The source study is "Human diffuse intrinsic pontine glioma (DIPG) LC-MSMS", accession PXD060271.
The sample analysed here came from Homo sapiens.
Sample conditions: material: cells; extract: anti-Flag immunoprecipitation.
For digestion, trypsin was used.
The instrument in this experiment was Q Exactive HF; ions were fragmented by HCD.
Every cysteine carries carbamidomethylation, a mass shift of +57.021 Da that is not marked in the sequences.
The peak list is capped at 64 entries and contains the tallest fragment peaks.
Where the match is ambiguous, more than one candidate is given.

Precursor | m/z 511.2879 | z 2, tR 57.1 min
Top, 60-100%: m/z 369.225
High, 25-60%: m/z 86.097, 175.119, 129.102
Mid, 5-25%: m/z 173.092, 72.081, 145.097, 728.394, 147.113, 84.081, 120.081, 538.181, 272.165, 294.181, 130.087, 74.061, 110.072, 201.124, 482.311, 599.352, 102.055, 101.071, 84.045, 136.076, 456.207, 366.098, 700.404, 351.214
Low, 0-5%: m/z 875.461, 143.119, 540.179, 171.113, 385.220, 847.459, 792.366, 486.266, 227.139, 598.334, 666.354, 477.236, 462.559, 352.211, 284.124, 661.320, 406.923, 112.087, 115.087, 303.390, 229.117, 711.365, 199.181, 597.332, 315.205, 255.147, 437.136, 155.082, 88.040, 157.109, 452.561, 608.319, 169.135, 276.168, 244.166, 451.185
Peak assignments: y1 147.113 | y2 294.181 | b3 385.220 | b4 486.266 | b5 599.352 | b6 728.394 | b7 875.461 | y1-H2O 129.102 | y1-NH3 130.087 | y2-H2O 276.168 | y7-H2O 847.459 | b6-NH3 711.365 | a6 700.404 | imm. T 74.061 | imm. E-H2O 84.045 | imm. K-NH3 84.081 | imm. L/I 86.097 | imm. D 88.040 | imm. E 102.055 | imm. R-NH3 112.087 | imm. F 120.081
Best hit: RLDTLEFK, 99%
Modified residues: none
Elemental formula: C46H76N12O14
Calculated mass: 1020.5604 Da
Mass error: +0.8 ppm
Share of listed intensity explained: 37%
Bonds covered: 5 of 7
Organism: Homo sapiens
Residues whose order the peaks leave open: R1-D3